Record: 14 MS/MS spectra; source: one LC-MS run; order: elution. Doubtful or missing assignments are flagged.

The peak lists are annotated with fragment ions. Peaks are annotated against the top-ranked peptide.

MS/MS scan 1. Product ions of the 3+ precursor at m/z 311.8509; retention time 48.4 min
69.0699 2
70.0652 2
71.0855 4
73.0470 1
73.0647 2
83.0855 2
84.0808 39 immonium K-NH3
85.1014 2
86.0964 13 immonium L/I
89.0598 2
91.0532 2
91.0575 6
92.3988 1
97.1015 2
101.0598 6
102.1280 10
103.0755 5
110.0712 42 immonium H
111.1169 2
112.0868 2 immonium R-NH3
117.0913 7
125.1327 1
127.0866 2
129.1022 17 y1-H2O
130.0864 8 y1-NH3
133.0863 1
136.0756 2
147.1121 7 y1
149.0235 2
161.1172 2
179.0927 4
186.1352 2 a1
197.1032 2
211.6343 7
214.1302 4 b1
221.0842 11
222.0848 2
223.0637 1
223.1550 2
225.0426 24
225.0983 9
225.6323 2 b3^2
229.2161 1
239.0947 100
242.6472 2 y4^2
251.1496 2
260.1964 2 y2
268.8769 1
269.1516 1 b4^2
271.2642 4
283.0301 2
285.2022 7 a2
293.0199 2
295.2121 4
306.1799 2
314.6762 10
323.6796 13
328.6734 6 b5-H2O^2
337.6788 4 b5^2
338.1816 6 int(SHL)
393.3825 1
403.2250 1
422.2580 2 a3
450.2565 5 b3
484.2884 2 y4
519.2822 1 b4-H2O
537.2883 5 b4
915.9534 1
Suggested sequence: [Carbamidomethyl]-RVHSHLK - about even, 45%
Observed mass: 932.531 Da

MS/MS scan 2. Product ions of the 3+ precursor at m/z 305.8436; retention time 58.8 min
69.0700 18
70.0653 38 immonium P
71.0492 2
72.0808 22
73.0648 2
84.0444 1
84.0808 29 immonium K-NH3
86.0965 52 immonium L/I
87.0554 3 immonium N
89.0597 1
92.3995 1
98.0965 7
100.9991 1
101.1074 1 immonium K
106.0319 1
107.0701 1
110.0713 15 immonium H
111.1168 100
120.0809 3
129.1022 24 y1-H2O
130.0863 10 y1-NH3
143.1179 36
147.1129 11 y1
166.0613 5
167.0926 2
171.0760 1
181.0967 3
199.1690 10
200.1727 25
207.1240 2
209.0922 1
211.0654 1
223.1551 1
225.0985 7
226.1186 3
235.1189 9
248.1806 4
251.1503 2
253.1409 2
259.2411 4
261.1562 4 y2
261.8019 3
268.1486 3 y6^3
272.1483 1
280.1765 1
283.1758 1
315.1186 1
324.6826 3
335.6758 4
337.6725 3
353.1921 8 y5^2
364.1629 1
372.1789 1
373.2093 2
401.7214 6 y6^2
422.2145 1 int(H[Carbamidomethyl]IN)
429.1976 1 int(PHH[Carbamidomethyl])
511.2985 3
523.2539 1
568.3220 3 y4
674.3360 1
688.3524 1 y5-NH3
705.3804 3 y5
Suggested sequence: LPHH[Carbamidomethyl]INK - about even, 40%; LPH[Carbamidomethyl]HINK - less likely, 35%
These differ only in where the modification sits.
Observed mass: 914.509 Da

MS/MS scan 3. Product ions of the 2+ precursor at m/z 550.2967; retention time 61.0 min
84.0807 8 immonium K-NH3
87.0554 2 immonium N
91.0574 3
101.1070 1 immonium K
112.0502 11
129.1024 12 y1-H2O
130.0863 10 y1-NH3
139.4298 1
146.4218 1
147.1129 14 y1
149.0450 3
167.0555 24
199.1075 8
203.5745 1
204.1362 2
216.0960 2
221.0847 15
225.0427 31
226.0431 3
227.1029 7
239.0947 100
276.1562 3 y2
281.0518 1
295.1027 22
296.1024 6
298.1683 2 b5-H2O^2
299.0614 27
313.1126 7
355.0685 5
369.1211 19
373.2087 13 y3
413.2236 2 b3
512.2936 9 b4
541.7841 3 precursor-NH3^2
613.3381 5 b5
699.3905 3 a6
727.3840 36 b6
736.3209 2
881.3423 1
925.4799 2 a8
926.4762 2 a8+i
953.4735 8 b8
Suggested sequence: [Carbamidomethyl]-RQAVTNPEK - about even, 55%
Observed mass: 1098.579 Da

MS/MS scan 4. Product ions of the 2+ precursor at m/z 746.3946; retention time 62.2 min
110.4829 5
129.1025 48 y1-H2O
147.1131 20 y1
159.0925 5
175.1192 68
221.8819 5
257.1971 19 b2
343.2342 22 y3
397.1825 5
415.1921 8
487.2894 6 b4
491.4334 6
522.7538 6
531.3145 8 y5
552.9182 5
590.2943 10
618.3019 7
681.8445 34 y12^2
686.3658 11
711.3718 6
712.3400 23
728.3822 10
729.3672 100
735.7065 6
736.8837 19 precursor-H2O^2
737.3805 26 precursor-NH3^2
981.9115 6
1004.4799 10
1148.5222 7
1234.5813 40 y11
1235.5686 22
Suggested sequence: KKTETQDETSPVK at M+1 - highly likely, 90%
Mods: none; Chemical formula: C62H107N17O25; Share of listed intensity explained: 42%; Observed mass: 1490.775 Da (M+1 peak)

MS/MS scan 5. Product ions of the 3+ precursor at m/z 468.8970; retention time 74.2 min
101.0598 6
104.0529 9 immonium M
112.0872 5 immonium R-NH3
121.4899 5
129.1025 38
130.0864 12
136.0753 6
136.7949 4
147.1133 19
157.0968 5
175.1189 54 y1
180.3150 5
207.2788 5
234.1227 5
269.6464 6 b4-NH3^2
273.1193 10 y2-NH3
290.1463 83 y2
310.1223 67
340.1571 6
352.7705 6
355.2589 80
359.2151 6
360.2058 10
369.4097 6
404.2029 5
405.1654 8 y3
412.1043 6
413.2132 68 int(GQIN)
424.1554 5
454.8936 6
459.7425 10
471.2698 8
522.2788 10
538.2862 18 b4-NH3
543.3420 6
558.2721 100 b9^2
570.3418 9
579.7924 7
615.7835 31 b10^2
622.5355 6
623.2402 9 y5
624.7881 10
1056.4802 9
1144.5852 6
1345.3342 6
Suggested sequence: [Carbamidomethyl]-RRGQINSMDDR - less likely, 30%
Observed mass: 1403.669 Da

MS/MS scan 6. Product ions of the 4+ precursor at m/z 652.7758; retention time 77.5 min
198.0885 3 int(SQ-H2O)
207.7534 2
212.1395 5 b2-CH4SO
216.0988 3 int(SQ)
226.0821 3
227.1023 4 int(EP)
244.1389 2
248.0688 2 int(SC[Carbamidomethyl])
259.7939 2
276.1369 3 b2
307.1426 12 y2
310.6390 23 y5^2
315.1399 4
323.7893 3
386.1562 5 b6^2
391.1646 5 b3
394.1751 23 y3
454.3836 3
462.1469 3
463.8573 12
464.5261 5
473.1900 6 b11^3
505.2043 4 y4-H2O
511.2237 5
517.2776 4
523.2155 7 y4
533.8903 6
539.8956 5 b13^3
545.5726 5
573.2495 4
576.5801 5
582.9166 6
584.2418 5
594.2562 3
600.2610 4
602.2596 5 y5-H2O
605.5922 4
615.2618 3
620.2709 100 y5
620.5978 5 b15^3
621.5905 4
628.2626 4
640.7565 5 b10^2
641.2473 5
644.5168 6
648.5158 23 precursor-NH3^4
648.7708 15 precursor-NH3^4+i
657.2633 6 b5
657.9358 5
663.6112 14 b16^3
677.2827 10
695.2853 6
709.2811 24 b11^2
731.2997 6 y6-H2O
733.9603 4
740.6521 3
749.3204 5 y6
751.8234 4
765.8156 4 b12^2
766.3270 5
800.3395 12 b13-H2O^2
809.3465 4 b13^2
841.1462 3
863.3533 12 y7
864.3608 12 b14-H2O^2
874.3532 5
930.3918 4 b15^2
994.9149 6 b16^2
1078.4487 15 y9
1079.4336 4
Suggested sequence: M[Oxidation]KDEHNQEHDHLSQNEPESC[Carbamidomethyl]K - more likely than not, 75%
Observed mass: 2607.074 Da

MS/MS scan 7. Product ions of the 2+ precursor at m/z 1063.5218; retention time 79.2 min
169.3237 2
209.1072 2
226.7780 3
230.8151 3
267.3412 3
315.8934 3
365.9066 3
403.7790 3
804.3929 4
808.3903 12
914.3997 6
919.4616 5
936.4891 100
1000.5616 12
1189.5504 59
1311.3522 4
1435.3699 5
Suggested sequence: unassigned
Observed mass: 2125.029 Da

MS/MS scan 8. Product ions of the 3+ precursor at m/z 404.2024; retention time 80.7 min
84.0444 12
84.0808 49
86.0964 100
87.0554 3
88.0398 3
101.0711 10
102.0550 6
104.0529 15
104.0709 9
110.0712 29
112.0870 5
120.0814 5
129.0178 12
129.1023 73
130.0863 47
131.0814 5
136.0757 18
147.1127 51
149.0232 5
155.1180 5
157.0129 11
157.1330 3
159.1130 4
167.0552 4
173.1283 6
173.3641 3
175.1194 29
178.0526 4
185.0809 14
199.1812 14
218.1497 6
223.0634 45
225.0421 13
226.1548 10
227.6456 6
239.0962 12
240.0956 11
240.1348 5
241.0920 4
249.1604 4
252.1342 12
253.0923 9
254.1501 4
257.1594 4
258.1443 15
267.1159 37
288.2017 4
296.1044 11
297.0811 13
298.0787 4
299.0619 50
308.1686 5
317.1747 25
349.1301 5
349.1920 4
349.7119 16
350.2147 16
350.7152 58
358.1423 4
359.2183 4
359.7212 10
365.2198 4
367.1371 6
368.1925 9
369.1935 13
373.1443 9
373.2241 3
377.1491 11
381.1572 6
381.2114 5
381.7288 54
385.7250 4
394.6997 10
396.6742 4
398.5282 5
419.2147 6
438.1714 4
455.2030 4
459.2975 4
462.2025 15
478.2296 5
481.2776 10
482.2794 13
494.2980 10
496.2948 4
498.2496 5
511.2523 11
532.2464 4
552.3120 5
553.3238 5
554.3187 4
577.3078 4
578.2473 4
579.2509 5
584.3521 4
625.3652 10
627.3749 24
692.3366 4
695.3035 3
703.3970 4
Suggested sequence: no peptide assigned
Observed mass: 1209.585 Da

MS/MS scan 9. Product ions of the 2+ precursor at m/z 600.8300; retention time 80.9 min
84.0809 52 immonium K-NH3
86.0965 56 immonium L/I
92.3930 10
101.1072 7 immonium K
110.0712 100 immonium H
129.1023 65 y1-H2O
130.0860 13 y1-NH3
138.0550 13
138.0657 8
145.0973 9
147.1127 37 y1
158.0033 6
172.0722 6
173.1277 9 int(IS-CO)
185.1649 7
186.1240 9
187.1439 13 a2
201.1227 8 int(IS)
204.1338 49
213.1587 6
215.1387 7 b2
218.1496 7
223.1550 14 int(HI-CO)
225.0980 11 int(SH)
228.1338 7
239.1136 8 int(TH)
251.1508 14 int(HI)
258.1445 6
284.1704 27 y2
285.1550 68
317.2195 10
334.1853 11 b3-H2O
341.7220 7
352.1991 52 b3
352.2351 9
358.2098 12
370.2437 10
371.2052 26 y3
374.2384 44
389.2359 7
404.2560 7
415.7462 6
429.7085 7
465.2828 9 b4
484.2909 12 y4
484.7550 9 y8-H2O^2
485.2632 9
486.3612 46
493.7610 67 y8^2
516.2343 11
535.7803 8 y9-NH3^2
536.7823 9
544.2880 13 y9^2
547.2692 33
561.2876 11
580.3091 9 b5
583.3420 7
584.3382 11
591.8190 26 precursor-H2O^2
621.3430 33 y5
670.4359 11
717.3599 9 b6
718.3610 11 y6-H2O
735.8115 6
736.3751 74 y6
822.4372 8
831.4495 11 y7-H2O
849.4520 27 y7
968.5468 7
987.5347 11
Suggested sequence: LTHIN[Deamidated]HISHK - almost certain, 99%
Mods: deamidation on N5; Chemical formula: C53H85N17O15; Precursor mass error: +3.6 ppm; Share of listed intensity explained: 62%; Observed mass: 1199.645 Da

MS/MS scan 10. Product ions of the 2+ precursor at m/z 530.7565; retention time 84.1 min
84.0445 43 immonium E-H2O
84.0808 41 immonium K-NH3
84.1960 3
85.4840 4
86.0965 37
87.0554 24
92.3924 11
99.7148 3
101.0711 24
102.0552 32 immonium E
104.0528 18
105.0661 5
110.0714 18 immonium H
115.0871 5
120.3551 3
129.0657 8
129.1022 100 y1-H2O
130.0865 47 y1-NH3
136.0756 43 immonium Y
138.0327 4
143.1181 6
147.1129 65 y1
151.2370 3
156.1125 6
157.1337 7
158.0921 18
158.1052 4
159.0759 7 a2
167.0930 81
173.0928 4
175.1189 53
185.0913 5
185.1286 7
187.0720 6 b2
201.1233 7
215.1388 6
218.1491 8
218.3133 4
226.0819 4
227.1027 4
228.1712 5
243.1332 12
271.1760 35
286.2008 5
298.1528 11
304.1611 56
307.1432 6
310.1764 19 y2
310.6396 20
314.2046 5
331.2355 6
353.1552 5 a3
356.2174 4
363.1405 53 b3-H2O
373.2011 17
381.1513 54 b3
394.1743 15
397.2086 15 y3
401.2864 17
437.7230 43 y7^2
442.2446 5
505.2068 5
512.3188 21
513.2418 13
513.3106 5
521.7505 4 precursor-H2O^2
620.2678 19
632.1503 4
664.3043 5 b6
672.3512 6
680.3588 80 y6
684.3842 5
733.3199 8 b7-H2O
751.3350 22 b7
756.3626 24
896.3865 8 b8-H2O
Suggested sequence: GEH[Carbamidomethyl]PSVSYK - more likely than not, 75%
Observed mass: 1059.498 Da

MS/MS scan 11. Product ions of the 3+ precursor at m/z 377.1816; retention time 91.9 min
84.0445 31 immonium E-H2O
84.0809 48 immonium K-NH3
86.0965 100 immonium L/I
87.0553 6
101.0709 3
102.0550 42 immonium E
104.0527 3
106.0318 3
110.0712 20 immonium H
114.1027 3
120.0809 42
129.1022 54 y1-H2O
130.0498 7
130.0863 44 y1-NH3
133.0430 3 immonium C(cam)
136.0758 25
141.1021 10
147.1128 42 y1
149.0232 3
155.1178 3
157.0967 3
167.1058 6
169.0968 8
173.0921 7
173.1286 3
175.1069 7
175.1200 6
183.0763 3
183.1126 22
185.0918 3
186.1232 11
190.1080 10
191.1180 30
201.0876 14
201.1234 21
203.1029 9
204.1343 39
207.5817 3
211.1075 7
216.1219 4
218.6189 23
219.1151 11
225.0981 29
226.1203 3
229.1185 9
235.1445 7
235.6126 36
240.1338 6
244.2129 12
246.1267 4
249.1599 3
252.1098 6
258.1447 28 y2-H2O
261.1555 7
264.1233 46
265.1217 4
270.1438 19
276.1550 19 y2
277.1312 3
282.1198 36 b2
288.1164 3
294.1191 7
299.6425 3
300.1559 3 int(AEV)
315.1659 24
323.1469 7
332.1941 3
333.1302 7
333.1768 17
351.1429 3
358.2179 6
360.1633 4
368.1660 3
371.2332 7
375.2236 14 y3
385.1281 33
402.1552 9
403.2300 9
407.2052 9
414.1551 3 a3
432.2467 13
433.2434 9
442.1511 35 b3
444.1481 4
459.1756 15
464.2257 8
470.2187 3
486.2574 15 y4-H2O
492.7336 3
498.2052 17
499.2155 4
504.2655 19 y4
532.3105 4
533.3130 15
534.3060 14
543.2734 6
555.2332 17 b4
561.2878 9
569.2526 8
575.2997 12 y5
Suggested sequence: [Carbamidomethyl]-SHC[Carbamidomethyl]IAEVEK - about even, 55%; SH[Carbamidomethyl]C[Carbamidomethyl]IAEVEK - less likely, 20%
These differ only in where the modification sits.
Observed mass: 1128.523 Da

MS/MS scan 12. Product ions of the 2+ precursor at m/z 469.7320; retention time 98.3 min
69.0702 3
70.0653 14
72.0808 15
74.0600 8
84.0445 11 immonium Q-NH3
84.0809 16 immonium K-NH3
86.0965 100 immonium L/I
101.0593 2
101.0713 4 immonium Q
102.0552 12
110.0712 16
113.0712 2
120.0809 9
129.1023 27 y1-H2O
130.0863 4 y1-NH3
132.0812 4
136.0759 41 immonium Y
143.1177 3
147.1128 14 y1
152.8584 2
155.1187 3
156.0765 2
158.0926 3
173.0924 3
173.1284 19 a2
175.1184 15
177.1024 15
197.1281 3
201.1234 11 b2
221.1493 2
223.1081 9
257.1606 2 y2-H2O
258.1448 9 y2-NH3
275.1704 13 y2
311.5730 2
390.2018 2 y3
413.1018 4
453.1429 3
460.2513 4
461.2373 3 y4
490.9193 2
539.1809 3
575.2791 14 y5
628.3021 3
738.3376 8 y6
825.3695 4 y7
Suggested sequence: LSYNAN[Deamidated]QK - highly likely, 95%
Mods: deamidation on N6; Chemical formula: C40H63N11O15; Precursor mass error: -1.1 ppm; Share of listed intensity explained: 65%; Species: Helicobacter pylori; Observed mass: 937.449 Da

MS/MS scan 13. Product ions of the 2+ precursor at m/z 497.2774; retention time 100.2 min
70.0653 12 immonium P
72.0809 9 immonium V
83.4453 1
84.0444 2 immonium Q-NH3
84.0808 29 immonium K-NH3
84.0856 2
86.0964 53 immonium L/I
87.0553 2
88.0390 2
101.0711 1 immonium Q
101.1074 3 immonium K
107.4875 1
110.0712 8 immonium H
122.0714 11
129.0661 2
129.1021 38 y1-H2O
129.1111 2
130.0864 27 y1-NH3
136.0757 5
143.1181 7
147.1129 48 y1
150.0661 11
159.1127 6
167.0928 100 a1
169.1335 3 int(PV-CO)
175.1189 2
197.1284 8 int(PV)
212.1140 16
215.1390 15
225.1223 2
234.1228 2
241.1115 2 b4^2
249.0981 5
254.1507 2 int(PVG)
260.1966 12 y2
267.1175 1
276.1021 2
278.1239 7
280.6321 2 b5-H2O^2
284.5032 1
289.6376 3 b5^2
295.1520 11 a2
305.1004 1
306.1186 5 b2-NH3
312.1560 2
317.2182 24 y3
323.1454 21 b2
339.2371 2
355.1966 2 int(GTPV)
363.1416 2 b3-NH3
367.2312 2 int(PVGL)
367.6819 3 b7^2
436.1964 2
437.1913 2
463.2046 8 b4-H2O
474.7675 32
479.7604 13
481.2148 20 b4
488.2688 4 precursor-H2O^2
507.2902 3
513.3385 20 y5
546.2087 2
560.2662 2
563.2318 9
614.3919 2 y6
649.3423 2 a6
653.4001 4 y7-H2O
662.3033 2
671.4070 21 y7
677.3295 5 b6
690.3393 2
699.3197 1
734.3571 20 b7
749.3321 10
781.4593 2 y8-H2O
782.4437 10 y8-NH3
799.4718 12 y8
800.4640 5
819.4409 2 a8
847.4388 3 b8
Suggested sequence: H[Carbamidomethyl]QGTPVGLK - about even, 45%; [Carbamidomethyl]-HQGTPVGLK - about even, 45%
These differ only in where the modification sits.
Species: Helicobacter pylori; Observed mass: 992.540 Da

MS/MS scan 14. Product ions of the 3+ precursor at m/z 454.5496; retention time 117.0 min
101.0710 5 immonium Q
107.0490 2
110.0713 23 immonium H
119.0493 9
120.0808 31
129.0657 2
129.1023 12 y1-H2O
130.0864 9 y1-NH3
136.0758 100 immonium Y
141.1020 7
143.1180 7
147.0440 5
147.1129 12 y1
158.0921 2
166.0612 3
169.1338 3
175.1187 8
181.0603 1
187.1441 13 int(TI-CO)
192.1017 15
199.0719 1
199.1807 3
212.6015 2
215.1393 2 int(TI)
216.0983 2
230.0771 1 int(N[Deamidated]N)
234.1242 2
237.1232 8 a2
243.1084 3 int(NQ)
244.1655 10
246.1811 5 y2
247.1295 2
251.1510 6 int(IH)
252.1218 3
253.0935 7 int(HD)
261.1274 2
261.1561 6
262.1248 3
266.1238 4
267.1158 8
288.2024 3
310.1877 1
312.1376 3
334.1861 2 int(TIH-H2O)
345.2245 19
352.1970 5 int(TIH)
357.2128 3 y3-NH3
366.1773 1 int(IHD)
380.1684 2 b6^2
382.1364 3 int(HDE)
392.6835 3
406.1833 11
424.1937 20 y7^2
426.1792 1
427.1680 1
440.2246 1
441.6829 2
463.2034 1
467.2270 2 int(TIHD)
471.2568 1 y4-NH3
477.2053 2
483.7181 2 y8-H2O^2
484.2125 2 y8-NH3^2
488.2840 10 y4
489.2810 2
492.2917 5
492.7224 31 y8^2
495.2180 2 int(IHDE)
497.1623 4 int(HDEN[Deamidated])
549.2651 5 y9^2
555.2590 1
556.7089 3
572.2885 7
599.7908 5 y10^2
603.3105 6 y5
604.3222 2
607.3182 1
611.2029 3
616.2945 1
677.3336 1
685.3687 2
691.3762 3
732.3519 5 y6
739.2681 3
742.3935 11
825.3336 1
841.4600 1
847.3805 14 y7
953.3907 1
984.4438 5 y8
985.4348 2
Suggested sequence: YTIHDEN[Deamidated]NQVK - almost certain, 98%
Mods: deamidation on N7; Chemical formula: C58H88N16O22; Precursor mass error: +0.8 ppm; Share of listed intensity explained: 58%; Species: Helicobacter pylori; Observed mass: 1360.627 Da

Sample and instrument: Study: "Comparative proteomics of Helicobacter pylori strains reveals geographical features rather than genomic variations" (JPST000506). Sample details: organism: Helicobacter pylori. Enzyme: trypsin.